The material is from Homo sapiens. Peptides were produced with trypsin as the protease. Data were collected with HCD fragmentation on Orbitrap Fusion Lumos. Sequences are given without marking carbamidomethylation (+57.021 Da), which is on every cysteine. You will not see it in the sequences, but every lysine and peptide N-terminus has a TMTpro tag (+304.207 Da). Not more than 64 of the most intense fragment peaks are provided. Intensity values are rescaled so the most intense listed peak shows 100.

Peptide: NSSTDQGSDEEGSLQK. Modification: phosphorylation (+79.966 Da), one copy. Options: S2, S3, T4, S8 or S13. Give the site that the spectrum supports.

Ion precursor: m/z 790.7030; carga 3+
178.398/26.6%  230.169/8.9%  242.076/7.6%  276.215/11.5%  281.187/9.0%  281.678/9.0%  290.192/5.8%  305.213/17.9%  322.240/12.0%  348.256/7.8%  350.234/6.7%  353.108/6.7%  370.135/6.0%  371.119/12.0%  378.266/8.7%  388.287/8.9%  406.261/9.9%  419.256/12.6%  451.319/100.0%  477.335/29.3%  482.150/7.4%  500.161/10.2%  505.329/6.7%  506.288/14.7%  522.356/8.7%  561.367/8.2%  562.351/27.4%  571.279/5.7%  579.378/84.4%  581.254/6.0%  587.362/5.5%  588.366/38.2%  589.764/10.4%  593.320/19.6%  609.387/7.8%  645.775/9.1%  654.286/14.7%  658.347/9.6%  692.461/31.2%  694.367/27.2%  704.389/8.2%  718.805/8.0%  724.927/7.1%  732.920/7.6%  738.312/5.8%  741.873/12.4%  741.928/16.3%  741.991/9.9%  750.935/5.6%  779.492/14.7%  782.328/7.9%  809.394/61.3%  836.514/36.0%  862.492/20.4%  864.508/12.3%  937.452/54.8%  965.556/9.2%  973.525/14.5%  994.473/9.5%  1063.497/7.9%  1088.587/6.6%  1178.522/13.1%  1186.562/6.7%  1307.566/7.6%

b4 at 694.367, b5 at 809.394 and b6 at 937.452 can be explained by S8 but not by T4. Judged by b4 at 694.367, b5 at 809.394 and b6 at 937.452, the fit is to S8 and not to S3. Localization to S8 is in line with y4 at 779.492, y5 at 836.514 and y6 at 965.556; localization to S13 is not. S8 carries the modification: NSSTDQGS[+79.9663]DEEGSLQK.

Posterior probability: 0.99
Fragment annotation: 451.319 -> y1 | 579.378 -> y2 | 809.394 -> b5 | 937.452 -> b6 | 836.514 -> y5 | 692.461 -> y3 | 562.351 -> y2-NH3 | 694.367 -> b4 | 593.320 -> b3 | 305.213 -> tag ion | 506.288 -> b2 | 779.492 -> y4 | 1178.522 -> b9-H3PO4 | 419.256 -> b1 | 994.473 -> b7 | 965.556 -> y6 | 281.678 -> y2-NH3^2 | 561.367 -> y2-H2O | 1063.497 -> b8-H3PO4 | 1307.566 -> b10-H3PO4 | 290.192 -> y2^2